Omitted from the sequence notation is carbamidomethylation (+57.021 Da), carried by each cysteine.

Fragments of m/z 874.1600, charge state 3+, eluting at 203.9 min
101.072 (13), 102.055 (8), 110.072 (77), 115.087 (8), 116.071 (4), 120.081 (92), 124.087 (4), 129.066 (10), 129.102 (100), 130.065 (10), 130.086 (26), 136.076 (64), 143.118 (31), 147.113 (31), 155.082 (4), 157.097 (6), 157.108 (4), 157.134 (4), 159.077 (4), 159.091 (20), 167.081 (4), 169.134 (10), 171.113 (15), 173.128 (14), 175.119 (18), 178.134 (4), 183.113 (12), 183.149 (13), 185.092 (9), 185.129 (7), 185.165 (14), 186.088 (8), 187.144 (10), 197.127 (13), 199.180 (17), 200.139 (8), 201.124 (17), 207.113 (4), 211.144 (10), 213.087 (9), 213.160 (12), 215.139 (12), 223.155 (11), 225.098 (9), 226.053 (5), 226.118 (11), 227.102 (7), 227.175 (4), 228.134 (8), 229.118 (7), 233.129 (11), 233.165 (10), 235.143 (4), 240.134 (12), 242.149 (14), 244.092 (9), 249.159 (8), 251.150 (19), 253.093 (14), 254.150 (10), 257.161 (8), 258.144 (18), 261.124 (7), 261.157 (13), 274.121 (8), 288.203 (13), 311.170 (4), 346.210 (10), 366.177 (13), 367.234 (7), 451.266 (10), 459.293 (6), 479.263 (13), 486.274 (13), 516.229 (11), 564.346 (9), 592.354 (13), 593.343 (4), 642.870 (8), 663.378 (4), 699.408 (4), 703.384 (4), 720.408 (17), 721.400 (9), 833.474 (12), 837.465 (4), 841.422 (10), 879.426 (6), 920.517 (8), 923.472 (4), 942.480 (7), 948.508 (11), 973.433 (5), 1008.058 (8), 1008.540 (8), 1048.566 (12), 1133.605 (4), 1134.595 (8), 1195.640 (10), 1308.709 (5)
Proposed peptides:
1) LLDHLQLDKVHLFGASLGGFLAQK [99%]
Precursor error: +1.7 ppm
Bond coverage: 15 of 23
Source protein: Maspardin (SPG21, Q9NZD8)
Position in protein: 94-117
Order not shown by the fragments: D3-H4, K9-H11, G14-A15, S16-G18, A22-Q23
Labelled peaks: Imm-Q 101.072, Imm-H 110.072, Imm-F 120.081, y1-H2O 129.102, y1-NH3 130.086, y1 147.113, a2 199.180, b2 227.175, int(LGG) 228.134, b4²⁺ 240.134, y2-H2O 257.161, y2-NH3 258.144, y3 346.210, int(LDH) 366.177, a4 451.266, y4 459.293, b4 479.263, a5 564.346, b5 592.354, y6 663.378, b6-NH3 703.384, b6 720.408, b7 833.474, y9 920.517, b8 948.508, b19²⁺ 1008.058, y11 1048.566, y12 1195.640, y13 1308.709

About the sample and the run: The sample was sourced from Homo sapiens. Proteome study of primary human endothelial cells and fibroblasts activated with interleukin 1-beta, fractionated into secreted, cytoplasmic and nuclear proteins to define cell type-specific inflammatory signatures. This dataset holds the cytoplasmic fraction of stimulated dermal fibroblasts only. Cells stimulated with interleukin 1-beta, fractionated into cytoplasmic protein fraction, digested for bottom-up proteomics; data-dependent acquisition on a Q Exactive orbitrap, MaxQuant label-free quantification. The digesting enzyme was trypsin. Fragmentation = HCD.